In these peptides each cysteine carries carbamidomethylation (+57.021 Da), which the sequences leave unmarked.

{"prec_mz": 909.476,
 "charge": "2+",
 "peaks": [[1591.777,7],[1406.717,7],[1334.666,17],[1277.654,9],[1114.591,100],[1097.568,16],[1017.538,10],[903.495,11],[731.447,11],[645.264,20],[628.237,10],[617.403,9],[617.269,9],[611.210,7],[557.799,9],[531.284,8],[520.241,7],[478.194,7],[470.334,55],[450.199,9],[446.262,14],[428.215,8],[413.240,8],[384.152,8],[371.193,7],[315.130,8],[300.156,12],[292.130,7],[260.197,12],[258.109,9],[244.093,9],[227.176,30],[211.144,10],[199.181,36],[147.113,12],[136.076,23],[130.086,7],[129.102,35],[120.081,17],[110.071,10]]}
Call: LLADAGYPNGN(deam)NFPLLK (very likely); alternatively LLADAGYPN(deam)GNNFPLLK (long shot); alternatively LLADAGYPNGNN(deam)FPLLK (long shot)
The doubt is over which residue is modified.
Mods: deamidation on N11; Formula: C84H128N20O25; Theoretical neutral mass: 1816.9360 Da; Explained intensity: 85%; Bonds covered: 12 of 16; Neutral mass: 1816.937 Da
Peak identities, taking the likeliest candidate: 147.113 is y(1), 260.197 is y(2), 470.334 is y(4), 617.403 is y(5), 731.447 is y(6), 903.495 is y(8), 1017.538 is y(9), 1114.591 is y(10), 557.799 is y(10)^2, 1277.654 is y(11), 1334.666 is y(12), 1591.777 is y(15), 227.176 is b(2), 413.240 is b(4), 129.102 is y(1)-H2O, 130.086 is y(1)-NH3, 1097.568 is y(10)-NH3, 199.181 is a(2), 211.144 is internal PL, 244.093 is internal DAG, 258.109 is internal ADA, 292.130 is internal AGY, 300.156 is internal LAD, 315.130 is internal ADAG, 371.193 is internal LADA, 384.152 is internal PNGN(deam), 645.264 is internal PNGN(deam)NF, 120.081 is Imm-F, 136.076 is Imm-Y

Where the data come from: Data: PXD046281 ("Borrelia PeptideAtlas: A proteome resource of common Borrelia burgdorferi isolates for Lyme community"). Organism(s): Borreliella burgdorferi. Recorded for this sample: run type: fraction series; strain: B31-5A4; extract: total proteome, high pH reversed-phase fractionation; fraction: fraction 6.